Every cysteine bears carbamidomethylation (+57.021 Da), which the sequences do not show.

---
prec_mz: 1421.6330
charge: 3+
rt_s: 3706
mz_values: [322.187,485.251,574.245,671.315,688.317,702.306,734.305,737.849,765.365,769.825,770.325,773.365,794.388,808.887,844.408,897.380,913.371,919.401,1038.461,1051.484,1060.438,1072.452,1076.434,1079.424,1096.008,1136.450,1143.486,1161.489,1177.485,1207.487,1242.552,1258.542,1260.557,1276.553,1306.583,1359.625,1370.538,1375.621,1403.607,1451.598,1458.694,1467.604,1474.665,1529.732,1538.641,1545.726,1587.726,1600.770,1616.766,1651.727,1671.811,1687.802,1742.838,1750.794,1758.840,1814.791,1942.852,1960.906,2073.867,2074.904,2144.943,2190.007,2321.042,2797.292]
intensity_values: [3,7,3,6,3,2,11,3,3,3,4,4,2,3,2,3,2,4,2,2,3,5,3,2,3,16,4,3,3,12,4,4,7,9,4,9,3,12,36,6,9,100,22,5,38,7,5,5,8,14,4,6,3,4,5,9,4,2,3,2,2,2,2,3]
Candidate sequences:
1. LEEHGAM(+15.99)EYTVVVAAAASDSAAMQYLAPYAGCTM(+15.99)GEYFR, probability 0.99
Molecular formula: C185H276N46O62S4 | Explained intensity: 78% | Bonds covered: 25 of 38 | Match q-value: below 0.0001 | Source protein: ATP synthase subunit alpha (atpA, Q0K5M5) | Location: 212-250 | Neutral mass: 4261.877 Da | Residues the ladder does not order: L1-E8, S18-D19, S20-A21, P28-Y29, T33-M34, G35-E36, F38-R39
Peak assignments: 322.19 [y2], 485.25 [y3], 671.32 [y5], 919.40 [y7], 1079.42 [y8], 1136.45 [y9], 1207.49 [y10], 1467.60 [y12], 734.31 [y12++], 1538.64 [y13], 769.83 [y13++], 1651.73 [y14], 1814.79 [y15], 1942.85 [y16], 2144.94 [y18], 913.37 [b8], 1076.43 [b9], 1177.49 [b10], 1276.55 [b11], 1375.62 [b12], 688.32 [b12++], 737.85 [b13++], 1545.73 [b14], 773.37 [b14++], 1616.77 [b15], 808.89 [b15++], 1687.80 [b16], 844.41 [b16++], 1758.84 [b17], 1960.91 [b19], 2190.01 [b22], 2321.04 [b23], 1306.58 [b25++], 1072.45 [y9-CH4SO], 1403.61 [y12-CH4SO], 702.31 [y12-CH4SO++], 1587.73 [y14-CH4SO], 1750.79 [y15-CH4SO], 1143.49 [y20-NH3++], 1258.54 [b11-H2O], 770.33 [y13++ iso1]

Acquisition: Sample species: Cupriavidus necator H16. The sample: strain: H16 (DSM 428); genome: GCA_000009285.2; material: whole cells; setting: chemostat steady state; medium: minimal medium, ammonium limitation (fructose carbon source); dilution rate: 0.25 per hour. For digestion, trypsin was used. Recorded with HCD fragmentation (instrument: Q Exactive HF).